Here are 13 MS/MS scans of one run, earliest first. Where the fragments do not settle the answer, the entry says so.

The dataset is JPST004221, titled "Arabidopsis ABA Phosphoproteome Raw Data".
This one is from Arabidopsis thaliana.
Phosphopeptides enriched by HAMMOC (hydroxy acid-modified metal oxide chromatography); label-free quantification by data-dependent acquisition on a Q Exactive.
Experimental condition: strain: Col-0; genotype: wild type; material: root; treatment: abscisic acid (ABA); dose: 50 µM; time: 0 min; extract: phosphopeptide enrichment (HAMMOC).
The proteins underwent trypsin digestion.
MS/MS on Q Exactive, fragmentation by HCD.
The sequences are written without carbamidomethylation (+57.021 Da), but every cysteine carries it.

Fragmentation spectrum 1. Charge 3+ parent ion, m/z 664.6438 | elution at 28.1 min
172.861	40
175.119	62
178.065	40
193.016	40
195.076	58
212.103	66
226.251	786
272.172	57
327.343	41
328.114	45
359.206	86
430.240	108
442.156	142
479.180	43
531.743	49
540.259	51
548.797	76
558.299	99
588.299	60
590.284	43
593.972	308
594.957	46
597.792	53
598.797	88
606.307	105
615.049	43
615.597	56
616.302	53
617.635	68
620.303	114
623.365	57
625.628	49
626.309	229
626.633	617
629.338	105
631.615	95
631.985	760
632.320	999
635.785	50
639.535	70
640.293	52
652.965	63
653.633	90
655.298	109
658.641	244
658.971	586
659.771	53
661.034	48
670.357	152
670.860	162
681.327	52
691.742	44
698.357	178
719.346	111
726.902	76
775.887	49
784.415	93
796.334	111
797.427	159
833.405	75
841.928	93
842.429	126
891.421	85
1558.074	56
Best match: NPDDIKDNGKVS(ph)AQASPR (0.99)
Mods: phosphorylation on S12; Bonds covered: 13 of 17; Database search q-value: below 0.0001; Measured neutral mass: 1990.910 Da; Stretches of unproven order: D7-V11
Fragment matches:
y1 175.119
b2-17 195.076
b2 212.103
y2 272.172
internal PDD 328.114
y3 359.206
y4 430.240
b4 442.156
b10-18^2 540.259
y11-98^2 548.797
y5 558.299
b11-17^2 590.284
b11^2 598.797
y12-98^2 606.307
y17^3 626.633
y6 629.338
p-98^3 631.985
p-98^3 M+1 632.320
y12^2 655.298
p-18^3 658.641
p-17^3 658.971
y13-98^2 670.357
y13-98^2 M+1 670.860
y7-98 698.357
y13^2 719.346
y14-98^2 726.902
y14^2 775.887
y15-98^2 784.415
y7 796.334
y8-98 797.427
y15^2 833.405
y16-98^2 841.928
y16-98^2 M+1 842.429

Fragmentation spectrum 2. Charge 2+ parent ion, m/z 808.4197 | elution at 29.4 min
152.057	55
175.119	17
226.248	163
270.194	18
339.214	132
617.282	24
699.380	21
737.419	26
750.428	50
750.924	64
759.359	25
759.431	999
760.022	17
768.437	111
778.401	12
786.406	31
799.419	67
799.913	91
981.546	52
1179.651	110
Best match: RIS(ph)PTPGKPSGPVSR (0.90)
Mods: phosphorylation on S3; Bonds covered: 5 of 14; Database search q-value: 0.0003; Measured neutral mass: 1614.825 Da; Stretches of unproven order: R1-I2, P4-T5, P6-K8, P9-S14
Fragment matches:
y1 175.119
b2 270.194
b3-98 339.214
b5-18 617.282
y7 699.380
p-98^2 759.431
p-18^2 799.419
p-17^2 799.913
y10 981.546
y12 1179.651

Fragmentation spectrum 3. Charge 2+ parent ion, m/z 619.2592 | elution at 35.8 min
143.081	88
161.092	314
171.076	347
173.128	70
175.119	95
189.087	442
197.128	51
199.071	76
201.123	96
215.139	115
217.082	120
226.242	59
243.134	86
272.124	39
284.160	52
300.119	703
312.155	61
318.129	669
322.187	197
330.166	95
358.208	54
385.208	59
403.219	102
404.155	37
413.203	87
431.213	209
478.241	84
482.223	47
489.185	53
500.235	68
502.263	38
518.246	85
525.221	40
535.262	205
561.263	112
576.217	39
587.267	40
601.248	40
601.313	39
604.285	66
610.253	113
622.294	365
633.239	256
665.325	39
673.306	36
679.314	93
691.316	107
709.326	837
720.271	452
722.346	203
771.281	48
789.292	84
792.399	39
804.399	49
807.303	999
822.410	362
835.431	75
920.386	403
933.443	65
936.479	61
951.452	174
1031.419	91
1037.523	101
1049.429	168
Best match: TSELSSGSS(ph)FR (0.95) or TSELSSGS(ph)SFR (0.05)
Mods: phosphorylation on S9; Bonds covered: 9 of 10; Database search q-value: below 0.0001; Measured neutral mass: 1236.504 Da; Stretches of unproven order: T1-S2
Fragment matches for the first candidate:
a2 161.092
b2-18 171.076
y1 175.119
b2 189.087
internal SE-18 199.071
internal EL-28 215.139
internal SE 217.082
internal EL 243.134
b3-18 300.119
internal SEL-18 312.155
b3 318.129
y2 322.187
internal SEL 330.166
y7^2 404.155
b4-18 413.203
b4 431.213
y4-98 478.241
y3 489.185
b5-18 500.235
b5 518.246
y9^2 525.221
y5-98 535.262
y4 576.217
b6-18 587.267
p-18^2 610.253
y6-98 622.294
y5 633.239
y7-98 709.326
y6 720.271
y7-18 789.292
y7 807.303
y8-98 822.410
y8 920.386
y9-98 951.452
y9-18 1031.419
y9 1049.429
Probable second peptide in the scan: VTTTIGYGSPNK, 2+, precursor 619.33. Ions: b2 201.123, y3 358.208, b4 403.219, y5 502.263, y6 665.325, y7 722.346, y8 835.431, y9 936.479, y10 1037.523

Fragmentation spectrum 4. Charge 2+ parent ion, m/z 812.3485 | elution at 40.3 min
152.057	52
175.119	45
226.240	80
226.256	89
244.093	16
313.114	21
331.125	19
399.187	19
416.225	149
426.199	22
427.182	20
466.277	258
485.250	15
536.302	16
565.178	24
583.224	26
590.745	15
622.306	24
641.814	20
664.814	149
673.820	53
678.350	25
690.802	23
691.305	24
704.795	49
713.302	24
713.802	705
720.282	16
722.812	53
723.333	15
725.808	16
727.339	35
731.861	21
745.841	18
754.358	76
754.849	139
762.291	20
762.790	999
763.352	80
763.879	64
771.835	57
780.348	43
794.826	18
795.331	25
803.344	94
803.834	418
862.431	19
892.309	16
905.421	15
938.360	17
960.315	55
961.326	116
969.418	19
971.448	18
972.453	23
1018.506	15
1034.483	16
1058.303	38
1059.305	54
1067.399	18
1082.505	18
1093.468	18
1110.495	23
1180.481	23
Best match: QDSILEM(ox)AHS(ph)PGSR (0.99)
Mods: oxidation on M7 and phosphorylation on S10; Bonds covered: 9 of 13; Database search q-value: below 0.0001; Measured neutral mass: 1622.682 Da; Stretches of unproven order: Q1-D2, M7-A8, P11-S13
Fragment matches:
y1 175.119
b2 244.093
b3-18 313.114
b3 331.125
y4 416.225
b4-18 426.199
b4-17 427.182
y5-98 485.250
y5 583.224
y10^2 590.745
y6-98 622.306
y12-98^2 641.814
y12^2 690.802
y12^2 M+1 691.305
y6 720.282
p-98^2 763.352
p-64^2 780.348
p-18^2 803.344
p-17^2 803.834
y8 938.360
y9-98 969.418
y9 1067.399
y10-98 1082.505
b10-98 1110.495
y10 1180.481

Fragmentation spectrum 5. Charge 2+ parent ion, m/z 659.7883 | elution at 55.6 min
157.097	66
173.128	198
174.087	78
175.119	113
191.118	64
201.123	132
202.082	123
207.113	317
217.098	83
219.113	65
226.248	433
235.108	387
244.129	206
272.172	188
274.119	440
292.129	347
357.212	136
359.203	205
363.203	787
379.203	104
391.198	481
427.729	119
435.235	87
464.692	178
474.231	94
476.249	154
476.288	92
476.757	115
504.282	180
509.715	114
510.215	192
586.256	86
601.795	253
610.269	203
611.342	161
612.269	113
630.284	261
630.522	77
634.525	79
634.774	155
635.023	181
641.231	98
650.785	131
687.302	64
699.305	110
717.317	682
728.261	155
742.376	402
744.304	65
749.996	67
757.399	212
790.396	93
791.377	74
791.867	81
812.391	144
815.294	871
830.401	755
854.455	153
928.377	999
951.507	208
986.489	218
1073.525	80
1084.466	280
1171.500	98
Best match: FSGVLSSS(ph)DSPR (0.85) or FSGVLSS(ph)SDSPR (0.10)
Mods: phosphorylation on S8; Bonds covered: 11 of 11; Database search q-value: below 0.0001; Measured neutral mass: 1317.562 Da; Stretches of unproven order: none
Fragment matches for the first candidate:
internal GV 157.097
internal LS-28 173.128
y1 175.119
internal LS 201.123
a2 207.113
b2-18 217.098
b2 235.108
internal SGV 244.129
y2 272.172
b3-18 274.119
b3 292.129
internal SGVL 357.212
y3 359.203
a4 363.203
b4 391.198
y8^2 464.692
y4 474.231
a5 476.288
b5 504.282
y11^2 586.256
y6-98 630.284
y5 641.231
p-18^2 650.785
y7-98 717.317
y6 728.261
y7 815.294
y8-98 830.401
y8 928.377
y10-98 986.489
y11-98 1073.525
y10 1084.466
y11 1171.500

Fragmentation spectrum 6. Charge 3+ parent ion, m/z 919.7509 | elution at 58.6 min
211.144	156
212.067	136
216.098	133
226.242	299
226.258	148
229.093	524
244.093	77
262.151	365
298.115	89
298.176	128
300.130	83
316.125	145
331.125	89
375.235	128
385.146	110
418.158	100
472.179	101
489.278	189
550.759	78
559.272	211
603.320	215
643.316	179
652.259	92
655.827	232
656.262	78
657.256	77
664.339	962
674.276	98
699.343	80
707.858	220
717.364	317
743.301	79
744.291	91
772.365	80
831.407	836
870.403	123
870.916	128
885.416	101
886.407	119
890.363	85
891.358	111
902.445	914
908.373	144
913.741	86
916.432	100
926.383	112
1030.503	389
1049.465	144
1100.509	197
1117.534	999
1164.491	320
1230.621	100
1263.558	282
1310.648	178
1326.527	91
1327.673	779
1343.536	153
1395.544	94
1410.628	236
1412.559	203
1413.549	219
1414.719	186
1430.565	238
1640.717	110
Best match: NNSSSTTSFSSNESPISQANNNNLSR (0.99)
Mods: none; Bonds covered: 15 of 25; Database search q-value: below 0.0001; Measured neutral mass: 2756.231 Da; Stretches of unproven order: S4-F9, S10-E13, S25-R26
Fragment matches:
internal PI 211.144
b2-17 212.067
internal SQ 216.098
b2 229.093
internal NE 244.093
y2 262.151
b3-18 298.115
internal SPI 298.176
internal ANN 300.130
b3 316.125
internal SNE 331.125
y3 375.235
b4-18 385.146
internal SSNE 418.158
b5-18 472.179
y4 489.278
y10-17^2 550.759
y10^2 559.272
y5 603.320
y12-17^2 655.827
y12^2 664.339
b7-18 674.276
y13^2 707.858
y6 717.364
y7 831.407
y8-17 885.416
y8 902.445
b9-18 908.373
p-18^3 913.741
y17^2 916.432
b9 926.383
y9 1030.503
y10-17 1100.509
y10 1117.534
y11 1230.621
y12-17 1310.648
y12 1327.673
b13 1343.536
b14-18 1412.559
b14-17 1413.549
b14 1430.565
b16 1640.717

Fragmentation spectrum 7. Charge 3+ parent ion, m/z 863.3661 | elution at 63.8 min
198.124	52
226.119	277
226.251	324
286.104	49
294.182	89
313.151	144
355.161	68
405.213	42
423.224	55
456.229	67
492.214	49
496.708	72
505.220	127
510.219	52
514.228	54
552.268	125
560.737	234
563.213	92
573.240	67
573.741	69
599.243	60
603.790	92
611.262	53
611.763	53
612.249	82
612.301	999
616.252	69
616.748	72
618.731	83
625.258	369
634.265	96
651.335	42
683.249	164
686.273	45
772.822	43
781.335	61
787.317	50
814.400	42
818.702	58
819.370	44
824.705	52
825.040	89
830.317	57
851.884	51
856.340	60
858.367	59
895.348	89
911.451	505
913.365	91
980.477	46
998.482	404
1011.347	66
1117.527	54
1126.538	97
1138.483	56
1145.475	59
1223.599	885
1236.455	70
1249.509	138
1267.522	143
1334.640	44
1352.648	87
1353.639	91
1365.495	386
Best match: SSEASHSTS(ph)GPQEPQSPYVEEFK (0.85) or SSEASHST(ph)SGPQEPQSPYVEEFK (0.10)
Mods: phosphorylation on S9; Bonds covered: 14 of 22; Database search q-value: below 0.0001; Species: Arabidopsis thaliana; Measured neutral mass: 2587.076 Da; Stretches of unproven order: S1-H6, S9-G10, P11-Q12, F22-K23
Fragment matches for the first candidate:
internal PQ-28 198.124
internal PQ 226.119
b3-18 286.104
y2 294.182
internal PQS 313.151
internal PQE 355.161
y3-18 405.213
y3 423.224
y7^2 456.229
y4 552.268
b6 599.243
y10-17^2 603.790
y10^2 612.301
b12^2 618.731
b13-98^2 634.265
y5 651.335
b13^2 683.249
b7 686.273
b8 787.317
y6 814.400
b16-18^2 830.317
b9-98 856.340
y7 911.451
b10-98 913.365
y8-18 980.477
y8 998.482
b10 1011.347
y9 1126.538
b12-98 1138.483
y10 1223.599
b12 1236.455
b13-98 1267.522
y11-18 1334.640
y11 1352.648
b13 1365.495

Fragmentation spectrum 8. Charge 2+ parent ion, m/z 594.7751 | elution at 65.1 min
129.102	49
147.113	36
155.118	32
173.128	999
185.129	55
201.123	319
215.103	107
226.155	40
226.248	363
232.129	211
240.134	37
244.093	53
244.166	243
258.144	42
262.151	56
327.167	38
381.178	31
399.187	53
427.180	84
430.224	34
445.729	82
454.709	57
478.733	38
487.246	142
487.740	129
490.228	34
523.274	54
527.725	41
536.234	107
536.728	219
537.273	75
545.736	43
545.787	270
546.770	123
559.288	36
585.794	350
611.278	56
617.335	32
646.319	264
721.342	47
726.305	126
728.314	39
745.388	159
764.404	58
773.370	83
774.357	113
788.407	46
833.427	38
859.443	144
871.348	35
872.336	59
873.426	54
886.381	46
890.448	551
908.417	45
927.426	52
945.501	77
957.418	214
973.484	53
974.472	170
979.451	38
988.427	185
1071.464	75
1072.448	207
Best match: SLGS(ph)FRSAANV (0.99)
Mods: phosphorylation on S4; Bonds covered: 8 of 10; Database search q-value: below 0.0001; Measured neutral mass: 1187.536 Da; Stretches of unproven order: S1-L2, S7-A8
Fragment matches:
a2 173.128
b2 201.123
y2-17 215.103
y2 232.129
b3-18 240.134
b3 258.144
b4-98 327.167
b9-98^2 430.224
y9-98^2 445.729
b10-98^2 487.246
b10-17^2 527.725
b10^2 536.234
p-98^2 545.787
y6 617.335
b6 728.314
y7 764.404
b8-98 788.407
y8-98 833.427
b9-98 859.443
b8 886.381
y9-98 890.448
b9 957.418
b10-98 973.484
y9 988.427
b10 1071.464
Probable second peptide in the scan: QDSLVSWEPK, 2+, precursor 594.80. Ions: y1 147.113, b2 244.093, y2 244.166, y4 559.288, y5 646.319, y6 745.388, y8 945.501

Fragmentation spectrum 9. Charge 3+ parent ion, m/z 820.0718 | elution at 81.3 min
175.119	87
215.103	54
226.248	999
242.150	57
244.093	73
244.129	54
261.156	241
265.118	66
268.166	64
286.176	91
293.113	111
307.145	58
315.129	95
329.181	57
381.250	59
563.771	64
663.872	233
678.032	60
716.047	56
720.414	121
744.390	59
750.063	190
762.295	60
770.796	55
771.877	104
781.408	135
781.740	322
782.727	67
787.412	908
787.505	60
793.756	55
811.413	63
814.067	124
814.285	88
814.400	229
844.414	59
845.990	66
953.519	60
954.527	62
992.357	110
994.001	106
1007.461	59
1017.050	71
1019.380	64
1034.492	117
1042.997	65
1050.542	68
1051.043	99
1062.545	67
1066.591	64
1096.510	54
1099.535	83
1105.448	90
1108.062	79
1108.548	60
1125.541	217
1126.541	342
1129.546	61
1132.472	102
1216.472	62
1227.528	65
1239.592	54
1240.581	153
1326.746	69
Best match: (ac)-ATNGS(ph)SEHLLPETTRPSAIINK (0.75) or (ac)-ATNGSS(ph)EHLLPETTRPSAIINK (0.10)
Measured neutral mass: 2457.194 Da
Fragment matches for the first candidate:
b2 215.103
y2-17 244.129
y2 261.156
y12^2 663.872
y13^2 720.414
p-98^3 787.412
p-18^3 814.067
p-17^3 814.400
y17^2 953.519
b19-98^2 994.001
b9 1019.380
b10-98 1034.492
b19^2 1042.997
b20-98^2 1050.542
b20-98^2 M+1 1051.043
b20^2 1099.535
b10 1132.472
y12 1326.746

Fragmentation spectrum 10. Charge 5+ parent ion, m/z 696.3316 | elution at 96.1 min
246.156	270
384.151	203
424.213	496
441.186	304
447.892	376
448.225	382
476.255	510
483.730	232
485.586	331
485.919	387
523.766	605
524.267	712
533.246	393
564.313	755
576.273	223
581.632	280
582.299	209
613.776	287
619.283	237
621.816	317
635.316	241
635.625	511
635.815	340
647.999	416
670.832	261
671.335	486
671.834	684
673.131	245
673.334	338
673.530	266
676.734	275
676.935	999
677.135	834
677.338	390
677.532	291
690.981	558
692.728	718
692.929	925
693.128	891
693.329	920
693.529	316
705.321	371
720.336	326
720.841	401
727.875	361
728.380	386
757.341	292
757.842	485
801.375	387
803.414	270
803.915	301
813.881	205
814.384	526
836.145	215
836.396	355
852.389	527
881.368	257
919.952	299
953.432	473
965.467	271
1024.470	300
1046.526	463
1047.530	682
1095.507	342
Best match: HSGSNT(ph)PFSSRPTTPTHGSSPIHLLHNFNNR (0.20) or HS(ph)GSNTPFSSRPTTPTHGSSPIHLLHNFNNR (0.20) or HSGS(ph)NTPFSSRPTTPTHGSSPIHLLHNFNNR (0.10)
Measured neutral mass: 3476.622 Da
Fragment matches for the first candidate:
y4-17 533.246
y15^3 581.632
b12-98^2 619.283
p-98^5 676.734
p-98^5 M+1 676.935
p-98^5 M+2 677.135
p-98^5 M+3 677.338
p-18^5 692.728
p-17^5 692.929
p-17^5 M+1 693.128
p-17^5 M+2 693.329
p-17^5 M+3 693.529
b14-98^2 720.336
b14-98^2 M+1 720.841
y6 801.375
y14^2 803.414
y14^2 M+1 803.915

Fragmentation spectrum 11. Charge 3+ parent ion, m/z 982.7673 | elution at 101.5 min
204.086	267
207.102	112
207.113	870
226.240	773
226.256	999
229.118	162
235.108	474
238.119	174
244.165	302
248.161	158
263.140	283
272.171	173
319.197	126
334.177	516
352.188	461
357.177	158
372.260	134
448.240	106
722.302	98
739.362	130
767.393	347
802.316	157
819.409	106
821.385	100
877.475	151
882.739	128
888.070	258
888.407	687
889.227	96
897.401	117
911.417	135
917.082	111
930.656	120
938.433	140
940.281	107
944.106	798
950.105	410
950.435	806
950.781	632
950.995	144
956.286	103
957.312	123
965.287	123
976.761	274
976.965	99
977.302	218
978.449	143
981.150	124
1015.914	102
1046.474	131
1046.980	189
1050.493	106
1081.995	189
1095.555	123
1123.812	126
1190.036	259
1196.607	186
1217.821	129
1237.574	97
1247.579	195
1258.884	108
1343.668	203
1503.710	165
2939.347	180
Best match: VS(ph)STLSEAHGDAAHCFTLYEIEEATK (0.35) or VSS(ph)TLSEAHGDAAHCFTLYEIEEATK (0.30) or VSST(ph)LSEAHGDAAHCFTLYEIEEATK (0.15) or VSSTLS(ph)EAHGDAAHCFTLYEIEEATK (0.05)
Measured neutral mass: 2945.280 Da
Fragment matches for the first candidate:
y2 248.161
y3 319.197
b4-98 357.177
y4 448.240
b14^2 722.302
b15^2 802.316
y7 819.409
p-98^3 950.105
p-98^3 M+1 950.435
p-18^3 976.761
y18^2 1046.474
y18^2 M+1 1046.980
y19^2 1081.995
y9 1095.555
y21^2 1190.036
y10 1196.607
y22-18^2 1237.574
y11 1343.668
y12 1503.710

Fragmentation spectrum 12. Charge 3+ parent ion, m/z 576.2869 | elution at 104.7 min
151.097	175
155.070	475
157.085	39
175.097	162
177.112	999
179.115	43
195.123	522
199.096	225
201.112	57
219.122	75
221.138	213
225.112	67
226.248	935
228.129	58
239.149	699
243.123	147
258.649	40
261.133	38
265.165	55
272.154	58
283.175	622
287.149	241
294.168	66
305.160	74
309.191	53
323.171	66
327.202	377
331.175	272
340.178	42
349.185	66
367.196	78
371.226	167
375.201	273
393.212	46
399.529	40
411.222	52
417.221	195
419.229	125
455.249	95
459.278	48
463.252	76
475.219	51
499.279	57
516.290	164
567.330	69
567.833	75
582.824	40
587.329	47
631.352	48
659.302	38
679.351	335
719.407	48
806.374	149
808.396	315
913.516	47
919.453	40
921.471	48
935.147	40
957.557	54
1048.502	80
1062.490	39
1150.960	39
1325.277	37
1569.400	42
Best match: YPDVPSFLEYVQNR (0.90)
Mods: none; Bonds covered: 7 of 13; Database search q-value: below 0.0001; Measured neutral mass: 1725.839 Da; Stretches of unproven order: Y1-V4, P5-S6, Q12-R14
Fragment matches:
y4^2 258.649
y5^2 340.178
y3 417.221
b4 475.219
y4 516.290
b6 659.302
y5 679.351
b7 806.374
y6 808.396
b8 919.453
y7 921.471
b9 1048.502

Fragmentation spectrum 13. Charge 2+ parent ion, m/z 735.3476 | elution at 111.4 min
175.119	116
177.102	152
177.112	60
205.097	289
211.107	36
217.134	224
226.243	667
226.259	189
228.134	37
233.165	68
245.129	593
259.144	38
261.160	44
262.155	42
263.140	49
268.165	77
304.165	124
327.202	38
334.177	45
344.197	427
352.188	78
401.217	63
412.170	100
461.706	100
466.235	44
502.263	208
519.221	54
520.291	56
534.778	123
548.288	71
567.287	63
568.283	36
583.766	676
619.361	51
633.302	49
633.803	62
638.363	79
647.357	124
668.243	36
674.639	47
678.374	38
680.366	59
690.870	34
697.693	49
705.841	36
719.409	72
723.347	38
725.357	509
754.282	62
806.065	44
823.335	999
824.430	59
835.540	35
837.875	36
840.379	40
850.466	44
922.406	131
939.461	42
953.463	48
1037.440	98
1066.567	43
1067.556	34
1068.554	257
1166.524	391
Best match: GFVPFVPGS(ph)PTER (0.99)
Mods: phosphorylation on S9; Bonds covered: 8 of 12; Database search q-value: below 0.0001; Measured neutral mass: 1468.681 Da; Stretches of unproven order: G1-F2, P7-S9, P10-T11
Fragment matches:
y1 175.119
a2 177.102
b2 205.097
internal PF-28 217.134
internal PF 245.129
b3 304.165
internal FVP 344.197
b4 401.217
y7^2 412.170
y8^2 461.706
y4 502.263
a5 520.291
y10-98^2 534.778
b5 548.288
y10^2 583.766
a6 619.361
y11^2 633.302
y11^2 M+1 633.803
b6 647.357
y7-98 725.357
y7 823.335
y8-98 824.430
y8 922.406
b11-98 1068.554
b11 1166.524